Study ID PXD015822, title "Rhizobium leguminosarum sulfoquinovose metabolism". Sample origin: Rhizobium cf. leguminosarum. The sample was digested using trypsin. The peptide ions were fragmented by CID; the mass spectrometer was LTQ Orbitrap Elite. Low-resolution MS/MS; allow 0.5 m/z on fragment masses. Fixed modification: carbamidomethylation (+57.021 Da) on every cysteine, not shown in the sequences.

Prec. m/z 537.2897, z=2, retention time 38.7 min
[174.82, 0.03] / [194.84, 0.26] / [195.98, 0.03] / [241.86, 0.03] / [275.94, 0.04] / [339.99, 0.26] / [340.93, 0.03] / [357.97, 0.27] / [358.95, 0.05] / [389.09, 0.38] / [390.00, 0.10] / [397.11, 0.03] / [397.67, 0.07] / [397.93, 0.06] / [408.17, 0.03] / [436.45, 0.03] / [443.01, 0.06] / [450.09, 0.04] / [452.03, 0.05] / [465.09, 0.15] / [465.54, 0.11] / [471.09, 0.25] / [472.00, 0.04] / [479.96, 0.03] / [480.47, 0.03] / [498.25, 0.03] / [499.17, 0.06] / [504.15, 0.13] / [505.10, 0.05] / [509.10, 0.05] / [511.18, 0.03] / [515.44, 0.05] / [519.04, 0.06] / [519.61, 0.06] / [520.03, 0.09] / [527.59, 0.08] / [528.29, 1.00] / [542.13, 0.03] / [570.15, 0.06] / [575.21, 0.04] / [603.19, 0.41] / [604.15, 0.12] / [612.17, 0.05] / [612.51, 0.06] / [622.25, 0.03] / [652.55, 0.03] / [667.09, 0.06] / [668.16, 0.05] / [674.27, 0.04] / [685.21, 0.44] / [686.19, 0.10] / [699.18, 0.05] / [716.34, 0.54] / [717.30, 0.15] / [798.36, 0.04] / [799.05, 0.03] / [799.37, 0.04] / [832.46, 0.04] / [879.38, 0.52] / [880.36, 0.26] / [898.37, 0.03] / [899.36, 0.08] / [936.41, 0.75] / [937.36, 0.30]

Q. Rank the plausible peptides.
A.
1. HGYIVDLTR 0.99

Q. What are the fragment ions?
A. 528.29 prec-H2O++, 936.41 y8+, 716.34 y6+, 879.38 y7+, 685.21 b6+, 603.19 y5+, 389.09 y3+, 937.36 y8+ 13C, 357.97 b3+, 194.84 b2+, 880.36 y7+ 13C, 339.99 b3-H2O+, 471.09 b4+, 717.30 y6+ 13C, 504.15 y4+, 604.15 y5+ 13C, 686.19 b6+ 13C, 390.00 y3+ 13C, 899.36 b8+, 570.15 b5+, 505.10 y4+ 13C, 358.95 b3+ 13C, 472.00 b4+ 13C, 798.36 b7+

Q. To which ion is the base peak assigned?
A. The m/z 528.29 peak is prec-H2O++, meaning the whole peptide after loss of water.

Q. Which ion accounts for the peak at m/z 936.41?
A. mz=936.41; ion=y8+; description=the last 8 residues (GYIVDLTR), charge 1+